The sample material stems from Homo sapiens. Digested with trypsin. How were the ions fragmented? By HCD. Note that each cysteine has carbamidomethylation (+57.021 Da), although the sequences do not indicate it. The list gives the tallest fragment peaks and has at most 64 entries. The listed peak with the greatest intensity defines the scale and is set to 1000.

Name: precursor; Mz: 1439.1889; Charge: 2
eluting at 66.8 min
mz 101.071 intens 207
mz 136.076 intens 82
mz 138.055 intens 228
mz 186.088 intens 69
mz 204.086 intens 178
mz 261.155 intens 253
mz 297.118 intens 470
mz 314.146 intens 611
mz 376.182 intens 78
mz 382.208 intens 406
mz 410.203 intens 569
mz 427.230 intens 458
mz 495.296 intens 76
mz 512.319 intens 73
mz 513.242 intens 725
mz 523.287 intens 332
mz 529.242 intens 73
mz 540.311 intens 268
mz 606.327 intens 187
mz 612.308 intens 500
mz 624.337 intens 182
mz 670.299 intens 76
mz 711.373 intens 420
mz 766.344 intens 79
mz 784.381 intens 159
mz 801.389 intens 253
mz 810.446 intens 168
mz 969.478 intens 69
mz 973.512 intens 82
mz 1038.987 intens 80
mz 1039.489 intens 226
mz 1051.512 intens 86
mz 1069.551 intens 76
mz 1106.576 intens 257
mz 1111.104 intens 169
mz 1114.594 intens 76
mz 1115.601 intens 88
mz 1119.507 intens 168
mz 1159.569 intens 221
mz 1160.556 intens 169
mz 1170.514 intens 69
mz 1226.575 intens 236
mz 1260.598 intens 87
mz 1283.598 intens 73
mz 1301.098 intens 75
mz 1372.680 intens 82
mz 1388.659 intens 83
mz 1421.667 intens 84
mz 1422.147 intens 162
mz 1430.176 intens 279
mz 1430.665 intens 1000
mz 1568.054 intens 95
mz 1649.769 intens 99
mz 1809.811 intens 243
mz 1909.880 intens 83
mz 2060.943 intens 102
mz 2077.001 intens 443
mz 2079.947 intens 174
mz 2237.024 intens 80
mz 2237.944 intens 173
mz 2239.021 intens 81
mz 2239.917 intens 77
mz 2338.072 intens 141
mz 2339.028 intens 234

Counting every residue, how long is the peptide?
25 residues.

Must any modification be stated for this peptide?
None.

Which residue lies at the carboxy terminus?
Lysine, written K.

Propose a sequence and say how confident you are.
QGQIITCPAVCNFQTGEYVVVHDNK
Assignment confidence: 99%

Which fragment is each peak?
a1+ 101.07; Imm-Y 136.08; b2+ 186.09; y2+ 261.16; b3-NH3+ 297.12; b3+ 314.15; y3+ 376.18; b4-NH3+ 410.20; b4+ 427.23; a5+ 512.32; y4+ 513.24; b5-NH3+ 523.29; b5+ 540.31; y5+ 612.31; b6-NH3+ 624.34; y6+ 711.37; b7-NH3+ 784.38; b7+ 801.39; y7+ 810.45; b9+ 969.48; y8+ 973.51; y18++ 1038.99; b10-NH3+ 1051.51; y10+ 1159.57; y11+ 1260.60; y12+ 1388.66; parent-H2O++ 1430.18; parent-NH3++ 1430.67; y14+ 1649.77; y15+ 1809.81; y18+ 2077.00; y19+ 2237.02; y20+ 2338.07

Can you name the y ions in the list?
y2, y3, y4, y5, y6, y7, y8, y10, y11, y12, y14, y15, y18, y19 and y20.

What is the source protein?
Nucleolar protein 11 (NOL11, Q9H8H0), residues 61 to 85.

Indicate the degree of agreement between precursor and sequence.
Theoretical m/z 1439.1866; mass error +1.6 ppm.

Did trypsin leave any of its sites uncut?
The peptide contains none.